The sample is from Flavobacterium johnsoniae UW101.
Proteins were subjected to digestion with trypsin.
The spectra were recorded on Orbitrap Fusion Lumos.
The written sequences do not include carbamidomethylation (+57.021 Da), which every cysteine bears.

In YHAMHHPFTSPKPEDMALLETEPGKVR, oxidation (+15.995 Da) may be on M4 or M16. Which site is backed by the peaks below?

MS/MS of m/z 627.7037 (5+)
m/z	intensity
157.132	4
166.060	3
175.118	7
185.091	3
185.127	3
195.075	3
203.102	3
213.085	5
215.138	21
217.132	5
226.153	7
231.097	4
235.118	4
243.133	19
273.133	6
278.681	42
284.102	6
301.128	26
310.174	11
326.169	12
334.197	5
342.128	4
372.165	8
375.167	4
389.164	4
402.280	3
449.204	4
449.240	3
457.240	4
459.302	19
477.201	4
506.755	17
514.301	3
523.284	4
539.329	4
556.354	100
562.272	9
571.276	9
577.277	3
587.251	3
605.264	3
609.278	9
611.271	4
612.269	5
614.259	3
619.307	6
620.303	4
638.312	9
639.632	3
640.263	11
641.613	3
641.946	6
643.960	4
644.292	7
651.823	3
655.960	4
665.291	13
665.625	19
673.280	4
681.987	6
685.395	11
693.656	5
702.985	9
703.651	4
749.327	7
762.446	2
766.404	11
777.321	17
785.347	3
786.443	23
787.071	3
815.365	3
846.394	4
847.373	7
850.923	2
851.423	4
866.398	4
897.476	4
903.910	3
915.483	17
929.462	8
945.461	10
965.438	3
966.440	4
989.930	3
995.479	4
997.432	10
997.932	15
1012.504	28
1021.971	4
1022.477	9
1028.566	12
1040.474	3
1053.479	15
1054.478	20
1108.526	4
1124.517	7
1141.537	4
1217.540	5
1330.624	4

Position of the modification: M16. Written out: YHAMHHPFTSPKPEDM[Oxidation]ALLETEPGKVR. It is M16, and not M4, that fits b(6) 2+ at 389.164, b(5) at 640.263 and b(6) at 777.321.

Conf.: 99%
Marked peaks: 556.354 = y(5), 278.681 = y(5) 2+, 301.128 = b(2), 786.443 = y(7), 215.138 = int LE-CO, 243.133 = int LE, 665.625 = b(17) 3+ iso1, 459.302 = y(4), 915.483 = y(8), 777.321 = b(6), 997.932 = b(17) 2+ iso1, 665.291 = b(17) 3+, 1028.566 = y(9), 685.395 = y(6), 640.263 = b(5), 945.461 = y(25) 3+, 997.432 = b(17) 2+, 702.985 = b(18) 3+, 372.165 = b(3), 175.118 = y(1), 749.327 = a(6), 226.153 = int PK, 273.133 = a(2), 641.946 = b(16) 3+ iso1, 213.085 = int ET-H2O, 334.197 = y(6)-H2O 2+, 612.269 = a(5), 851.423 = y(15) 2+ iso1, 231.097 = int ET, 539.329 = y(5)-NH3, 389.164 = b(6) 2+, 897.476 = y(8)-H2O, 235.118 = int HP, 673.280 = int PEDM[Oxidation]AL, 157.132 = int AL-CO, 477.201 = int HAMH, 342.128 = int PED, 402.280 = y(3), 185.127 = int AL, 641.613 = b(16) 3+, 203.102 = int ET-CO, 185.091 = int SP, 449.240 = y(8)-H2O 2+, 605.264 = b(10) 2+, 850.923 = y(15) 2+